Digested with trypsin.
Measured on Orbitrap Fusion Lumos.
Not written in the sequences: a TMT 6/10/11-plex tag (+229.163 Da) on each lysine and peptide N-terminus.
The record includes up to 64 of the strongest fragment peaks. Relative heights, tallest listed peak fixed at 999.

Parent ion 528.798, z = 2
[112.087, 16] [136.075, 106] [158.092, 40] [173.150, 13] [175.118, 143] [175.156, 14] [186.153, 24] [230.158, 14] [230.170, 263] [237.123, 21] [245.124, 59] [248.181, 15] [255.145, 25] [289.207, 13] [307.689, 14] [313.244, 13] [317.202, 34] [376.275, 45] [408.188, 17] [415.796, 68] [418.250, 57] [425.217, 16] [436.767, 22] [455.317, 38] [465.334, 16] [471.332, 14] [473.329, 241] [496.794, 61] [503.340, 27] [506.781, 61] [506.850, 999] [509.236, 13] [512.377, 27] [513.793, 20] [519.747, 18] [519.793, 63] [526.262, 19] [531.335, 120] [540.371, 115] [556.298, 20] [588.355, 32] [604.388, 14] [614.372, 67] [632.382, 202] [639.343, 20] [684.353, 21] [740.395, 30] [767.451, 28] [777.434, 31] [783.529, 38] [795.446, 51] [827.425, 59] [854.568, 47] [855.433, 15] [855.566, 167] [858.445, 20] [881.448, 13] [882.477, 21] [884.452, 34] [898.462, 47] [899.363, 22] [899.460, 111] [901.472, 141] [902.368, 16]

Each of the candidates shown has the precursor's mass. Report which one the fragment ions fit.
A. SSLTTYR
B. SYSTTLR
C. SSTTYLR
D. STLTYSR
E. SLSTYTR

STLTYSR, labeled D.

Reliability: 0.99
Ion assignments: y1 +R at 175.12 | y3 +YS at 425.22 | y4 +T at 526.26 | y5 +L at 639.34 | y6 +T at 740.40 | b1 +S at 317.20 | b2 +T at 418.25 | b3 +L at 531.34 | b4 +T at 632.38 | b5 +Y at 795.45 | b6 +S at 882.48 | y1-NH3 at 158.09 | y2-NH3 at 245.12 | y3-NH3 at 408.19 | y4-NH3 at 509.24 | b4-H2O at 614.37 | b5-H2O at 777.43 | a1 at 289.21 | a3 at 503.34 | a4 at 604.39 | a5 at 767.45 | prec-H2O²⁺ at 519.79 | immonium R-NH3 at 112.09 | immonium Y at 136.08 | intact tag at 230.17